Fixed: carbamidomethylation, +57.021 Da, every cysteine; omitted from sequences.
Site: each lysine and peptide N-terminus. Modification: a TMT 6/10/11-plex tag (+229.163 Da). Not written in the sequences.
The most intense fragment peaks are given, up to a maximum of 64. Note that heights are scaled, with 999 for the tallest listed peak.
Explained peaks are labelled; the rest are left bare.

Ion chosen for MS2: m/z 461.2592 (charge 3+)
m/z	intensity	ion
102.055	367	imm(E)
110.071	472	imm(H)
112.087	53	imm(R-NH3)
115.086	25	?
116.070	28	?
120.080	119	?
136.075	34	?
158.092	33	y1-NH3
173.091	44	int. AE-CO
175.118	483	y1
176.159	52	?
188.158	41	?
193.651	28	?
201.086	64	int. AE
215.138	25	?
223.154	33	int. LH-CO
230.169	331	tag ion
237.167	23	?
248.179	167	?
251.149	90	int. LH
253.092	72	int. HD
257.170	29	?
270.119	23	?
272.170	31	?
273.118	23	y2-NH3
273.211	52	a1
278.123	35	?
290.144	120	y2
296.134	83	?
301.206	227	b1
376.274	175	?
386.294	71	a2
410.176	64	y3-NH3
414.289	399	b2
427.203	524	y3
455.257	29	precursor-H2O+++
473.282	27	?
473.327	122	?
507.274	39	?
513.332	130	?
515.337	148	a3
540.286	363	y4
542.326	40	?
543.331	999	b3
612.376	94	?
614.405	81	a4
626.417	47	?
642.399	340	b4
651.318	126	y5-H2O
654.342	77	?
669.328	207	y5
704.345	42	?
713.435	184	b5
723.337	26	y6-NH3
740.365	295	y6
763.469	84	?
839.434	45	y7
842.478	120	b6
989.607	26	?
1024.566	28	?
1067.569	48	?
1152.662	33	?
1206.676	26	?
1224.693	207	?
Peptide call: AIEVAELHDR, probability 0.99
PTMs: only the fixed ones
Formula: C57[13C]4H101N16[15N]O19
Precursor mass error: -0.5 ppm
Explained intensity: 77%
From protein: Intraflagellar transport protein 140 homolog (NEMVEDRAFT_v1g122551, A7SLF0)
Location: 675-684
Observed mass: 1380.756 Da

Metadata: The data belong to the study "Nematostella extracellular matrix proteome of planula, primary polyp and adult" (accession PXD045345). The sample was taken from Nematostella vectensis. Experimental condition: material: decellularized mesoglea (extracellular matrix). Proteins were digested with trypsin. Source instrument: Q Exactive.